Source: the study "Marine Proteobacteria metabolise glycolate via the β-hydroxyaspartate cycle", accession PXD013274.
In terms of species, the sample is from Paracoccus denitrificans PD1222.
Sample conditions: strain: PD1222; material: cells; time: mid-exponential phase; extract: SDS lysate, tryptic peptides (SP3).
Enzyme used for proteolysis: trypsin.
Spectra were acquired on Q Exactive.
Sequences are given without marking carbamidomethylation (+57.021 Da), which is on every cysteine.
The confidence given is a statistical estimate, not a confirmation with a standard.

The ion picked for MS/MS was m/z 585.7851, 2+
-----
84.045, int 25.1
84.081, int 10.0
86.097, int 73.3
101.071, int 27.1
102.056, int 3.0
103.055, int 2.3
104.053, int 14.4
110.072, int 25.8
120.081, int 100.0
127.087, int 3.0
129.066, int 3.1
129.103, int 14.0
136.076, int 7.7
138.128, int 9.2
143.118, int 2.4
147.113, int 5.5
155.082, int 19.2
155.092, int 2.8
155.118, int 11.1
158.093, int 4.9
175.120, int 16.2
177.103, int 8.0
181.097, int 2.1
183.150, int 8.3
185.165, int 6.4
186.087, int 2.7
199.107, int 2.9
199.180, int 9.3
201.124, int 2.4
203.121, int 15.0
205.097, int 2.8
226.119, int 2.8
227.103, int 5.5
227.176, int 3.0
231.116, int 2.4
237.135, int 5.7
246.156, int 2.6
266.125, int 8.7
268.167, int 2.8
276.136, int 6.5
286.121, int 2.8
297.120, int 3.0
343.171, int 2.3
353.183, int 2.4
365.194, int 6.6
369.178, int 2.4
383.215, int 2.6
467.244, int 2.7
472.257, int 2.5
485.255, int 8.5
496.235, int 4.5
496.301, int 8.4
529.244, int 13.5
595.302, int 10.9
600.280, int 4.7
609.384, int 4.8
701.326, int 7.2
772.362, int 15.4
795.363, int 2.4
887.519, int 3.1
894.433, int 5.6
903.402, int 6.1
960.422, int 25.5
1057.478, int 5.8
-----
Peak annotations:
- 175.120: y1 +R
- 485.255: y3 +FY
- 600.280: y4 +D
- 701.326: y5 +T
- 772.362: y6 +A
- 903.402: y7 +M
- 960.422: y8 +G
- 1057.478: y9 +P
- 529.244: y9++
- 268.167: b3 +LPG
- 158.093: y1-NH3
- 467.244: y3-H2O
- 183.150: a2
- 127.087: internal-PG-CO
- 155.082: internal-PG
- 286.121: internal-PGM
- 86.097: immonium L/I
- 104.053: immonium M
- 120.081: immonium F
- 136.076: immonium Y
Best match: LPGMATDFYR
Confidence: near certain
Modified residues: none; Monoisotopic mass: 1169.5539 Da; Mass error: +1.5 ppm; Explained intensity: 54%; Bond coverage: 8 of 9; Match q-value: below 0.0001; Precursor neutral mass: 1169.556 Da; Order not fixed by the main ion series: F8-Y9